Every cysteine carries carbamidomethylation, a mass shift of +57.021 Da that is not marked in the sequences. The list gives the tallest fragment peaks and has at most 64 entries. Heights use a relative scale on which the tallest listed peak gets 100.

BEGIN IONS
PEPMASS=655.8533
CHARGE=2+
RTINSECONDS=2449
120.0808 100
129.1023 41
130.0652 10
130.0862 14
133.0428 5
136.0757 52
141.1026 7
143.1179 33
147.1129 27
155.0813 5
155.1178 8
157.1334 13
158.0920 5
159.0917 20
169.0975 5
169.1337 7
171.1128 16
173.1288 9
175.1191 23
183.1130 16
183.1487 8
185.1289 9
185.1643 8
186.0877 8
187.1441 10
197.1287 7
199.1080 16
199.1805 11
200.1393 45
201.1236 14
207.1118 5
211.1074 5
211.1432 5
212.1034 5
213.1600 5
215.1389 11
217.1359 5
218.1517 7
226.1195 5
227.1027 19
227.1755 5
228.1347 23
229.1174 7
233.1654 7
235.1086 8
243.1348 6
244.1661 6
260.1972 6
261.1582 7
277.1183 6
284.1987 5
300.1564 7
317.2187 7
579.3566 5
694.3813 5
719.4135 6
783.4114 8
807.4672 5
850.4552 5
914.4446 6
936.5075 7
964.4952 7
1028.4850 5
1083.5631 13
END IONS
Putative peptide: NLFELDYVGIK
Probability correct: 99%
Modified residues: none
Chemical formula: C62H95N13O18
Calculated monoisotopic mass: 1309.6918 Da
Bond coverage: 8 of 10
Fragment ions: y1 at 147.11; y2 at 260.20; y3 at 317.22; y5 at 579.36; y6 at 694.38; y7 at 807.47; y8 at 936.51; y9 at 1083.56; b2 at 228.13; y1-H2O at 129.10; y1-NH3 at 130.09; b2-NH3 at 211.11; a2 at 200.14; immonium F at 120.08; immonium Y at 136.08

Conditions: Proteolysis: trypsin. Fragmentation was carried out by HCD, with Q Exactive HF as the instrument.